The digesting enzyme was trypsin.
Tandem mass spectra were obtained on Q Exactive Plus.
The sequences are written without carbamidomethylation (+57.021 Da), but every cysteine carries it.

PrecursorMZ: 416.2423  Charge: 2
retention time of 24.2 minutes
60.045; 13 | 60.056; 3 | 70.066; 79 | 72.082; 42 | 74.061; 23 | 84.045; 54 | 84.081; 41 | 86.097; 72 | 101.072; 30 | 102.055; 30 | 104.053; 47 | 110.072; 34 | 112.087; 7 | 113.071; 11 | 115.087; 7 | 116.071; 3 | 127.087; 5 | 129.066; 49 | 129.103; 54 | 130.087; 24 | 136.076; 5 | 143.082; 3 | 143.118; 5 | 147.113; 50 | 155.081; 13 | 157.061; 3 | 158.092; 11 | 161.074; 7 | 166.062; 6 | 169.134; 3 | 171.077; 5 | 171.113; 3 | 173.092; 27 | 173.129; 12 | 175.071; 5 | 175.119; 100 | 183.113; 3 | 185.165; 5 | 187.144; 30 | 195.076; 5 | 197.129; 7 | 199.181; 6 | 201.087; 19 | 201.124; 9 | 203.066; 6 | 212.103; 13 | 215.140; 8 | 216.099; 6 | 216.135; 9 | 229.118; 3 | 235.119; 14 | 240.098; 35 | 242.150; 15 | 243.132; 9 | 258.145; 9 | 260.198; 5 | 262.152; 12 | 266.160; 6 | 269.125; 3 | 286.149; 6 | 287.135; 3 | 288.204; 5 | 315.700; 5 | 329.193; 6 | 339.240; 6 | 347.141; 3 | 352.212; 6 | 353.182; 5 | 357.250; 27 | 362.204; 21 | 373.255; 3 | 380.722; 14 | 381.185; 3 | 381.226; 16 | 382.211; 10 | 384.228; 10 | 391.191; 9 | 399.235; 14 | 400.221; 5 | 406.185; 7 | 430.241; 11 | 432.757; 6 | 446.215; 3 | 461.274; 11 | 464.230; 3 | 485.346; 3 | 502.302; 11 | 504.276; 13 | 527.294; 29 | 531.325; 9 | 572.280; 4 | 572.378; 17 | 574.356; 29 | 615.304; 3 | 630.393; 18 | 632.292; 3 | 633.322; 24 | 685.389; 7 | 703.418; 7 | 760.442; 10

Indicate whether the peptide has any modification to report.
None to report.

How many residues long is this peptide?
8 amino acid residues.

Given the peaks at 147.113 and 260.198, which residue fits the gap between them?
The distance between the peaks is 113.085, which fits the residue mass of leucine or isoleucine (L/I), 113.084.

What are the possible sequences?
  AGMSKPIK, almost certain, 99%

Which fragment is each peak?
| m/z | ion |
|---|---|
| 60.045 | imm. S |
| 70.066 | imm. P |
| 84.081 | imm. K-17 |
| 86.097 | imm. L/I |
| 101.072 | a2 |
| 104.053 | imm. M |
| 129.066 | b2 |
| 129.103 | y1-18 |
| 130.087 | y1-17 |
| 147.113 | y1 |
| 229.118 | b5-18^2 |
| 260.198 | y2 |
| 339.240 | y3-18 |
| 347.141 | b4 |
| 352.212 | y6^2 |
| 357.250 | y3 |
| 380.722 | y7^2 |
| 485.346 | y4 |
| 572.280 | b6 |
| 572.378 | y5 |
| 703.418 | y6 |
| 760.442 | y7 |

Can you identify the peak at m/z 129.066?
Ion b2 is the peak at m/z 129.066: the first 2 residues (AG), charge 1+.